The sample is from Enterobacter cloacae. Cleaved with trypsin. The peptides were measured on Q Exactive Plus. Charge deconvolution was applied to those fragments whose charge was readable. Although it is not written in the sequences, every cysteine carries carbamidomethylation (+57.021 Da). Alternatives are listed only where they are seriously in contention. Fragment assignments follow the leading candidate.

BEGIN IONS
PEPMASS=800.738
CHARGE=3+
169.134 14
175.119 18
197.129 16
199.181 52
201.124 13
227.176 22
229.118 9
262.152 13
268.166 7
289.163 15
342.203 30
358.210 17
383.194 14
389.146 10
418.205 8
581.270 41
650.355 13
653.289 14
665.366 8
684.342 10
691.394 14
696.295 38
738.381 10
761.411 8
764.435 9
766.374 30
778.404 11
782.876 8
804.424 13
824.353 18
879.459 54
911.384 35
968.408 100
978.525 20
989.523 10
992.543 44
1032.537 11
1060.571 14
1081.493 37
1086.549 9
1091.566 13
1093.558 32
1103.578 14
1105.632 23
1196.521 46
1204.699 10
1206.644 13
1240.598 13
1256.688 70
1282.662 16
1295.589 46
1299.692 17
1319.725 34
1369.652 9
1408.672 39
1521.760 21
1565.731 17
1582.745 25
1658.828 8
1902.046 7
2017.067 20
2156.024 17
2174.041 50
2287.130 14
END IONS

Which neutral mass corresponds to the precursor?
In daltons, 2399.192, from (m/z − 1.00728) × 3.

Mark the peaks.
175.12 -> y1 +R | 289.16 -> y2 +N | 418.21 -> y3 +E | 581.27 -> y4 +Y | 696.30 -> y5 +D | 824.35 -> y6 +Q | 911.38 -> y7 +S | 968.41 -> y8 +G | 1081.49 -> y9 +L | 1196.52 -> y10 +D | 1295.59 -> y11 +V | 1408.67 -> y12 +I | 1521.76 -> y13 +L | 1658.83 -> y14 +H | 2174.04 -> y19 | 2287.13 -> y20 +L | 227.18 -> b2 +IL | 342.20 -> b3 +D | 879.46 -> b8 | 992.54 -> b9 +L | 1105.63 -> b10 +I | 1204.70 -> b11 +V | 1319.73 -> b12 +D | 2156.02 -> y19-H2O | 199.18 -> a2 | 201.12 -> internal VT | 229.12 -> internal LD

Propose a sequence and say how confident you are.
ILDVTAEHLIVDLGSQDYENR, 99%